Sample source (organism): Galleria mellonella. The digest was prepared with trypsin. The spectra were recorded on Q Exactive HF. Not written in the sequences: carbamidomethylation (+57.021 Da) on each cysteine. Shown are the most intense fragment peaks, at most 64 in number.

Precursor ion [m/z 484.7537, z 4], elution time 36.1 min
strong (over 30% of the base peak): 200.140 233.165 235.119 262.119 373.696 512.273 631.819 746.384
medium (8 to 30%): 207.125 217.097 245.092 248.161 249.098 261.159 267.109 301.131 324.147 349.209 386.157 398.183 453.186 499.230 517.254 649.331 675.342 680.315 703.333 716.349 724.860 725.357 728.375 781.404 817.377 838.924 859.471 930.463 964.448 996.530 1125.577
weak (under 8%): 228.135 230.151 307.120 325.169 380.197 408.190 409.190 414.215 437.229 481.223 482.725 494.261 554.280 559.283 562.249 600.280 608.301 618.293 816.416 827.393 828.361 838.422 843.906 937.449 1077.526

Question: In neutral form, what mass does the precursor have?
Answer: Using (m/z − 1.00728) × 4, the mass is 1934.986 Da.

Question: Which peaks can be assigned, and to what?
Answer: y2 +TK at 248.161 | y3 +T at 349.209 | y4 +Y at 512.273 | y5 +H at 649.331 | y5^2+ at 325.169 | y6 +P at 746.384 | y6^2+ at 373.696 | y7 +L at 859.471 | y8 +H at 996.530 | y9 +E at 1125.577 | y10^2+ +H at 631.819 | y11^2+ +W at 724.860 | y12^2+ +L at 781.404 | y13^2+ +N at 838.422 | y13^3+ at 559.283 | y14^3+ +F at 608.301 | b2 +LF at 261.159 | b8 at 1077.526 | y2-H2O at 230.151 | y4-H2O at 494.261 | y6-H2O at 728.375 | y9-H2O^2+ at 554.280 | y11-NH3^2+ at 716.349 | a2 at 233.165 | NL-CO internal at 200.140 | PH-CO internal at 207.125 | NL internal at 228.135 | PH internal at 235.119 | HE-H2O internal at 249.098 | FN internal at 262.119 | HE internal at 267.109 | HY internal at 301.131 | WH internal at 324.147 | PHY internal at 398.183 | NLW internal at 414.215 | LWH internal at 437.229 | WHE internal at 453.186 | PHYT internal at 499.230 | HEHL internal at 517.254 | PHYTT internal at 600.280 | y11^2+ M+1 at 725.357 | y13^2+ M+1 at 838.924

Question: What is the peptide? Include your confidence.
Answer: LFNLWHEHLPHYTTK
Probability: 99%

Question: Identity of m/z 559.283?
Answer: m/z 559.283 is labelled y13^3+, which refers to the last 13 residues (NLWHEHLPHYTTK), charge 3+.

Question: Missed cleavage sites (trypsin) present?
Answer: No missed sites.

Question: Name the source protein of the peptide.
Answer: Acidic juvenile hormone-suppressible protein 1 (LOC113516266, A0ABM3N002), residues 436 to 450; the same sequence is also encoded elsewhere (other genes: 1).